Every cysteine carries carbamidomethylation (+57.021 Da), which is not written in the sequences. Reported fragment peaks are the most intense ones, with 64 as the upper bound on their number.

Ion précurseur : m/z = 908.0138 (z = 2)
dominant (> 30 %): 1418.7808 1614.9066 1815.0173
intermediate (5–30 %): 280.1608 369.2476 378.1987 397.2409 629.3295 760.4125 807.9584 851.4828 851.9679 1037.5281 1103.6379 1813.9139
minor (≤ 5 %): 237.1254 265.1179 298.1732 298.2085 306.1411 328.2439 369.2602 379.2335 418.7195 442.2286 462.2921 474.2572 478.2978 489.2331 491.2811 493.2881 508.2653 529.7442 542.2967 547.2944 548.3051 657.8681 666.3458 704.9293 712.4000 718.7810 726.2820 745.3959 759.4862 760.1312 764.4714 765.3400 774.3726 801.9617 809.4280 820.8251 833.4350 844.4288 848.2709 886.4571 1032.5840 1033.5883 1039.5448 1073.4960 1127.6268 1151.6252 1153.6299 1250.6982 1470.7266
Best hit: ISPVPAFAGDTIALTITK [confident]
Modified residues: none
Molecular formula: C84H139N19O25
Calculated monoisotopic mass: 1814.0190 Da
Mass error: -3.3 ppm
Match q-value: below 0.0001
Observed mass: 1814.013 Da
Peaks accounted for:
m/z 280.1608: b3-H2O
m/z 298.1732: b3
m/z 369.2476: a4
m/z 379.2335: b4-H2O
m/z 397.2409: b4
m/z 462.2921: y4
m/z 712.4000: b7
m/z 759.4862: y7
m/z 807.9584: y16++
m/z 851.4828: y17++
m/z 1032.5840: y10
m/z 1033.5883: y10 13C
m/z 1103.6379: y11
m/z 1151.6252: b12-H2O
m/z 1250.6982: y12
m/z 1418.7808: y14
m/z 1614.9066: y16
m/z 1815.0173: p

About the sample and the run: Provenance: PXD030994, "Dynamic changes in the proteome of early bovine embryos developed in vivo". The sample comes from Bos taurus. The protease used was trypsin. Mass spectrometer: timsTOF Pro.